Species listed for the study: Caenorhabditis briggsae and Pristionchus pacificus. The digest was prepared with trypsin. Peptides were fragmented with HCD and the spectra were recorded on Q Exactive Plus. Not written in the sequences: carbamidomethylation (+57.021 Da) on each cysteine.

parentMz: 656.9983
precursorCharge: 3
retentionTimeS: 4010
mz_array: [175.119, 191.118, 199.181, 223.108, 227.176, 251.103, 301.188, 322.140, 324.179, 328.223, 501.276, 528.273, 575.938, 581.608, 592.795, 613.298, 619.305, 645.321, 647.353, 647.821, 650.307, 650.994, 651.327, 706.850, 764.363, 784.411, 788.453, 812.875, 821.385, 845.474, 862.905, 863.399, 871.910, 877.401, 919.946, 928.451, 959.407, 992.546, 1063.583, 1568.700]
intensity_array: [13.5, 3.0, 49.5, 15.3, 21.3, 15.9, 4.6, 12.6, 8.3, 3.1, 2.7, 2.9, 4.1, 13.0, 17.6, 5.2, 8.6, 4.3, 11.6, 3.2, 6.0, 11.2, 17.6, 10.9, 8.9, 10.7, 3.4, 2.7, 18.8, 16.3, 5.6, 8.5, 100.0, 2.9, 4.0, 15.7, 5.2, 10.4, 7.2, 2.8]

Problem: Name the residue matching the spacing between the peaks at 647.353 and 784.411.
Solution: Gap: 137.058 | Match: histidine (H) | Residue mass: 137.059

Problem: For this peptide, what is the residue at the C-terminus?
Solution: That is arginine (R).

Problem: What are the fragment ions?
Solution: [(175.12, "y1"), (647.35, "y5"), (324.18, "y5²⁺"), (784.41, "y6"), (528.27, "y8²⁺"), (592.80, "y9²⁺"), (650.31, "y10²⁺"), (706.85, "y11²⁺"), (764.36, "y12²⁺"), (821.39, "y13²⁺"), (871.91, "y14²⁺"), (581.61, "y14³⁺"), (928.45, "y15²⁺"), (619.31, "y15³⁺"), (227.18, "b2"), (328.22, "b3"), (812.88, "y13-NH3²⁺"), (862.91, "y14-H2O²⁺"), (863.40, "y14-NH3²⁺"), (919.95, "y15-NH3²⁺"), (199.18, "a2"), (650.99, "parent-H2O³⁺"), (651.33, "parent-NH3³⁺")]

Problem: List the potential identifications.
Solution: LLTNDIDERDHPFIDR
Assignment confidence: very strong